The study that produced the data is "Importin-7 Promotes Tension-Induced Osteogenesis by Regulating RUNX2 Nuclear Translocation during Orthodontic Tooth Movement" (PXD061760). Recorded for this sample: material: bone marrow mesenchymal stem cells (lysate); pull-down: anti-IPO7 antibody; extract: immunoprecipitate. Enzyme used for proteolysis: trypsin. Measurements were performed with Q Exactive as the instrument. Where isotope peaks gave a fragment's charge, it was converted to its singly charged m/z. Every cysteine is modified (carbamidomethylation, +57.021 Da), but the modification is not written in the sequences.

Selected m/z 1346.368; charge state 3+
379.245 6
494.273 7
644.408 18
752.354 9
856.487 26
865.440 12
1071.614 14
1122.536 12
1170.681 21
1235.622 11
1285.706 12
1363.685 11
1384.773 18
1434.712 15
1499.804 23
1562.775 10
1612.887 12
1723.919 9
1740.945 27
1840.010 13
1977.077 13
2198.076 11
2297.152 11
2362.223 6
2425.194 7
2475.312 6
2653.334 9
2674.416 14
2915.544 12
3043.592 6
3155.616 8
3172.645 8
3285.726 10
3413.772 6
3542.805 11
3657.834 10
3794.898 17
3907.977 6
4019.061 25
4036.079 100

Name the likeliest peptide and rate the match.
KLHDEEIQELQAQIQEQHVQIDVDVSKPDLTAALR (99%)

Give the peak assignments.
y16 (1740.945), y8 (856.487), y14 (1499.804), y11 (1170.681), y6 (644.408), y13 (1384.773), b12 (1434.712), y10 (1071.614), y24 (2674.416), y17 (1840.010), y18 (1977.077), b9 (1122.536), y15 (1612.887), b7 (865.440), y12 (1285.706), y26 (2915.544), b18 (2198.076), b10 (1235.622), b11 (1363.685), b19 (2297.152), y29 (3285.726), b13 (1562.775), b6 (752.354), y16-NH3 (1723.919), b22 (2653.334), y28 (3172.645), y28-NH3 (3155.616), b4 (494.273), b20 (2425.194), y21 (2362.223), y22 (2475.312), b3 (379.245)

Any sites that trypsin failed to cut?
1 altogether: after K1.

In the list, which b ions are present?
b3, b4, b6, b7, b9, b10, b11, b12, b13, b18, b19, b20 and b22.

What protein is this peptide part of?
Vimentin (Vim, P31000), residues 236 to 270.